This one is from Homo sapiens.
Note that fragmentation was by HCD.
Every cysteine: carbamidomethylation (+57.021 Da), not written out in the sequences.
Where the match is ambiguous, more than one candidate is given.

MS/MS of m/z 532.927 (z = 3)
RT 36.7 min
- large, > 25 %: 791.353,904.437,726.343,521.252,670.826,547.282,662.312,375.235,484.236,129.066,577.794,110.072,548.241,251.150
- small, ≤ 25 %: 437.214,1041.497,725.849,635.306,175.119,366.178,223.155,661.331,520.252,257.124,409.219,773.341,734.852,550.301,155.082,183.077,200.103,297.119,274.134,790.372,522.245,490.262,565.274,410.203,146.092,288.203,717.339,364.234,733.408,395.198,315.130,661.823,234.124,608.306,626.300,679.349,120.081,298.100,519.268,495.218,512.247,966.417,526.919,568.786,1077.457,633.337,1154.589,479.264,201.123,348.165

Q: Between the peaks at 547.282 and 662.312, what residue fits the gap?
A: Peak-to-peak difference 115.030; matches aspartate (D), residue mass 115.027.

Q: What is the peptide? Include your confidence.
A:
#1 GAQADLHIEDGDSIR (99%)

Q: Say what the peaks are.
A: 175.119: y1; 288.203: y2; 375.235: y3; 490.262: y4; 547.282: y5; 662.312: y6; 791.353: y7; 904.437: y8; 1041.497: y9; 521.252: y9(2+); 1154.589: y10; 577.794: y10(2+); 635.306: y11(2+); 670.826: y12(2+); 734.852: y13(2+); 129.066: b2; 257.124: b3; 773.341: y7-H2O; 512.247: y9-H2O(2+); 568.786: y10-H2O(2+); 626.300: y11-H2O(2+); 661.823: y12-H2O(2+); 725.849: y13-H2O(2+); 726.343: y13-NH3(2+); 395.198: b8-NH3(2+); 526.919: precursor-H2O(3+); 200.103: int AQ; 201.123: int SI; 223.155: int LH-CO; 251.150: int LH; 315.130: int QAD; 364.234: int LHI; 366.178: int DLH; 437.214: int ADLH; 479.264: int DLHI; 495.218: int HIED; 110.072: imm. H